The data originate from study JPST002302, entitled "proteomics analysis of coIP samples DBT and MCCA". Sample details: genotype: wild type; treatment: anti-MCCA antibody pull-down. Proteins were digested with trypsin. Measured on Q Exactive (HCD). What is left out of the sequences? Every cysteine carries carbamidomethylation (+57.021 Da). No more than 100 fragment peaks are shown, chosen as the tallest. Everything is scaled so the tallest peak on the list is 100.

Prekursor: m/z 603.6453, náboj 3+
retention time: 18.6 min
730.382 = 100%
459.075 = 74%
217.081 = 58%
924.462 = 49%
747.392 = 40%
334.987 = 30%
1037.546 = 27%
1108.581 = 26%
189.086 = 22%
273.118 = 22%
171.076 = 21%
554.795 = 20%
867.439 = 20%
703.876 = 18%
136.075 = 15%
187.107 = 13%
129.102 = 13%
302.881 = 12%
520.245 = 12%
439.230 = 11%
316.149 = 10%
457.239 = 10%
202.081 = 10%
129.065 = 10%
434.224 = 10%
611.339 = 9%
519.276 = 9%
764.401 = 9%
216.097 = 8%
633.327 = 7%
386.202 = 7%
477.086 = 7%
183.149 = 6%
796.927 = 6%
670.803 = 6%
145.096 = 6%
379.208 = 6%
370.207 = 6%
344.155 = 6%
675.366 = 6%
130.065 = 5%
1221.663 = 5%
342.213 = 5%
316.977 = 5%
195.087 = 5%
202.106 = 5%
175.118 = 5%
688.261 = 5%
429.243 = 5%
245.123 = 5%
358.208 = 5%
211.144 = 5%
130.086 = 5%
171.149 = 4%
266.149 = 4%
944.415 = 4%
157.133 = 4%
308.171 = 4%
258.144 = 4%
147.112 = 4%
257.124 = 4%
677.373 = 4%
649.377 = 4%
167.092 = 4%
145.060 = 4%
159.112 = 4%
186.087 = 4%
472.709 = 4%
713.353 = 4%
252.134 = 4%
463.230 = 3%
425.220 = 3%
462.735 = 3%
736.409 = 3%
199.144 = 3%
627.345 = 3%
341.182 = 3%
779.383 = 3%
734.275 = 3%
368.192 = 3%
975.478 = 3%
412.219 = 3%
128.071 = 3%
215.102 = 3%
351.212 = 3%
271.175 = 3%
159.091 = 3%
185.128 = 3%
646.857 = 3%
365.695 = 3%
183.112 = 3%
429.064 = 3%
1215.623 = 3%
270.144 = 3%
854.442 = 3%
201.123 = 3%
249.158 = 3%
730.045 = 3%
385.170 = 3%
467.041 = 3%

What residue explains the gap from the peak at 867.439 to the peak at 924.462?
With a residue mass of 57.021, glycine (G) matches the gap of 57.023.

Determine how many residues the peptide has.
Residue count: 20.

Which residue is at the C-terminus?
It is arginine (R).

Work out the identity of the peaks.
175.118 = y1; 520.245 = y6; 633.327 = y7; 730.382 = y8; 365.695 = y8(2+); 867.439 = y9; 434.224 = y9(2+); 924.462 = y10; 462.735 = y10(2+); 1037.546 = y11; 519.276 = y11(2+); 1108.581 = y12; 554.795 = y12(2+); 1221.663 = y13; 611.339 = y13(2+); 646.857 = y14(2+); 675.366 = y15(2+); 703.876 = y16(2+); 747.392 = y17(2+); 796.927 = y18(2+); 854.442 = y19(2+); 217.081 = b2; 316.149 = b3; 245.123 = y2-NH3; 713.353 = y8-NH3; 425.220 = y9-H2O(2+); 385.170 = b4-H2O; 189.086 = a2; 129.065 = GA internal; 145.060 = SG internal; 157.133 = AI-CO internal; 159.112 = VS-CO internal; 167.092 = GH-CO internal; 183.149 = PL-CO internal; 185.128 = AI internal; 186.087 = GGA internal; 187.107 = VS internal; 195.087 = GH internal; 202.081 = SGG internal; 211.144 = PL internal; 215.102 = N[Deamidated]V internal; 273.118 = SGGA internal; 308.171 = LGH internal; 379.208 = ALGH internal; 412.219 = PLGGS internal

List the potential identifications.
{"TN[Deamidated]VSGGAIALGHPLGGSGSR": "almost certain, 98%"}

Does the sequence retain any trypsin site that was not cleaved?
None were missed.